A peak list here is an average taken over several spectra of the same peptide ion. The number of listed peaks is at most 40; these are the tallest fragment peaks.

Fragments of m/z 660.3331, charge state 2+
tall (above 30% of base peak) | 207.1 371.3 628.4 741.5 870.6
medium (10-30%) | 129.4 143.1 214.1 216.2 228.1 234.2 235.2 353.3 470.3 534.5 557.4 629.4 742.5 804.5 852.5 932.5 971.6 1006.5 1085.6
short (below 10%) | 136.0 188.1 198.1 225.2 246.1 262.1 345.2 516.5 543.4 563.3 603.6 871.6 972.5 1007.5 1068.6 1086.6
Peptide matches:
1. SFNTELASVHSK (secure, 99%)
Modified residues: none; Monoisotopic mass: 1318.6517 Da; Intensity explained: 77%
Identified fragments: 207.1 a2, 741.5 y7, 628.4 y6, 371.3 y3, 870.6 y8, 971.6 y9, 235.2 b2, 1085.6 y10, 557.4 y5, 216.2 y2-18, 234.2 y2, 932.5 b9-17, 742.5 y7 iso1, 353.3 y3-18, 534.5 y10-18^2+, 470.3 y4, 852.5 y8-18, 629.4 y6 iso1, 871.6 y8 iso1, 1068.6 b10-18 or y10-17, 1086.6 b10, 972.5 y9 iso1, 543.4 y10^2+

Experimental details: Taxonomy: Zea mays. Peptides were fragmented with HCD. The fragment scans are low resolution (about ±0.5 m/z).